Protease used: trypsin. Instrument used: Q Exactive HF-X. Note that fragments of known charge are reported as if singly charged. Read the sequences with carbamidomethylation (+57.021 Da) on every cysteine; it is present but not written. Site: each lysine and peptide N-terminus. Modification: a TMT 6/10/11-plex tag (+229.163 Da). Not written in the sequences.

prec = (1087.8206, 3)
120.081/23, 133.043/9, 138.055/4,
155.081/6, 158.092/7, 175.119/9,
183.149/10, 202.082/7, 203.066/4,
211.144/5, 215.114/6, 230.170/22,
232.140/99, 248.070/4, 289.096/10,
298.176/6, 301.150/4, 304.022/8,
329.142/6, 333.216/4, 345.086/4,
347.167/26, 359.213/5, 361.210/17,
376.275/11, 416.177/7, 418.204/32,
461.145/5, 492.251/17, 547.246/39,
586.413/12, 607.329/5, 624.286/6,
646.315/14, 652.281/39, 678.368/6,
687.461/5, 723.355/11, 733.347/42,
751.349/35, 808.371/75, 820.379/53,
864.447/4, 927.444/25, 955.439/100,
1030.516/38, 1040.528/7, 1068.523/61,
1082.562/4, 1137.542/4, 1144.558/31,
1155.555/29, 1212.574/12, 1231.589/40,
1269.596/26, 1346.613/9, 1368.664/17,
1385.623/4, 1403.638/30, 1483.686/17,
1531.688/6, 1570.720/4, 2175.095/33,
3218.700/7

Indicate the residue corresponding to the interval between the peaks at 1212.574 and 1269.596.
Gap of 57.022 observed, consistent with residue mass 57.021 for glycine (G).

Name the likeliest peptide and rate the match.
MMCVGFLSGGVDSCQGDSGGPLSSVEADGR [0.99]

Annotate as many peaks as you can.
- 955.439: b6
- 232.140: y2
- 808.371: b5
- 1068.523: b7
- 820.379: y8
- 733.347: y7
- 1231.589: y13
- 652.281: b3
- 547.246: y5
- 1030.516: y10
- 751.349: b4
- 418.204: y4
- 1144.558: y12
- 1403.638: y15
- 1155.555: b8
- 1269.596: b10
- 347.167: y3
- 927.444: a6
- 120.081: imm F
- 230.170: cleaved tag
- 492.251: b2
- 1368.664: b11
- 1483.686: b12
- 361.210: b1
- 646.315: y6
- 1212.574: b9
- 723.355: a4
- 183.149: int PL-CO
- 289.096: int CQ
- 175.119: y1
- 133.043: imm C(cam)
- 1346.613: y14
- 1040.528: a7
- 158.092: y1-NH3
- 202.082: int SGG
- 624.286: a3
- 298.176: int PLS
- 1531.688: y16
- 155.081: int GP
- 215.114: y2-NH3
- 329.142: int GGVD
- 461.145: int CQGD
- 211.144: int PL
- 1137.542: b8-H2O
- 248.070: int SC
- 203.066: int DS
- 301.150: int SGGV
- 333.216: a1
- 1570.720: b13

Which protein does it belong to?
Suppressor of tumorigenicity 14 protein (ST14, Q9Y5Y6), residues 788 to 817.

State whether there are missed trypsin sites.
Count: 0.

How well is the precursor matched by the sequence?
Expected m/z 1087.8209; deviation -0.3 ppm.

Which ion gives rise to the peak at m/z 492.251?
The peak at m/z 492.251 is assigned to b2, which represents the first 2 residues (MM), charge 1+.